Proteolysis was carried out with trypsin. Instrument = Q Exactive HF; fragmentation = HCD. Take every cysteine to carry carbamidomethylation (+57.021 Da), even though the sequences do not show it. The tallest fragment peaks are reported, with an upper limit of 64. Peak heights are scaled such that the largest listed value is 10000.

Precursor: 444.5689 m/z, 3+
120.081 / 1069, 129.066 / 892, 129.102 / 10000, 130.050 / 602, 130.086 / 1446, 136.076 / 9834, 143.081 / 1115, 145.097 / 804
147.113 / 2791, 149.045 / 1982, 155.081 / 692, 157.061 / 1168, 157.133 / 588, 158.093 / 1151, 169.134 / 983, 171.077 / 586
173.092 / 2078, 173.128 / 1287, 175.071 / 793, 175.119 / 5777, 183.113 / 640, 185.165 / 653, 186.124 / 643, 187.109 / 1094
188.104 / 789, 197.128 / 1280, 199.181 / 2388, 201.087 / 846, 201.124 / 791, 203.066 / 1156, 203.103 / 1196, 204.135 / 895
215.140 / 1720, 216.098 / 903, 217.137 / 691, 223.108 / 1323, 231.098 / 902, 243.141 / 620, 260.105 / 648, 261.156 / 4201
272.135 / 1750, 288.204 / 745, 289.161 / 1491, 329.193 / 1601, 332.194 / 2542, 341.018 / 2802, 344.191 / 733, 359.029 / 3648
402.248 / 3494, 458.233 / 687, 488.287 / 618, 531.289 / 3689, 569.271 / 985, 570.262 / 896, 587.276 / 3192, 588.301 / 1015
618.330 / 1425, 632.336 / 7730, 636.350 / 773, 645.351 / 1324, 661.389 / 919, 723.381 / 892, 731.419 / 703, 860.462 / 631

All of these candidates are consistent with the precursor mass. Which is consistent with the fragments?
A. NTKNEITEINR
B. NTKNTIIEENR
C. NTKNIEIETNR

Pick A, NTKNEITEINR. Per candidate, the matched b and y ions number 9 for A, 5 for B and 6 for C.

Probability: 99%
Marked peaks: 158.093 is y1-NH3; 175.119 is y1; 188.104 is a2; 216.098 is b2; 272.135 is y2-NH3; 289.161 is y2; 344.191 is b3; 402.248 is y3; 458.233 is b4; 531.289 is y4; 569.271 is b5-H2O; 570.262 is b5-NH3; 587.276 is b5; 632.336 is y5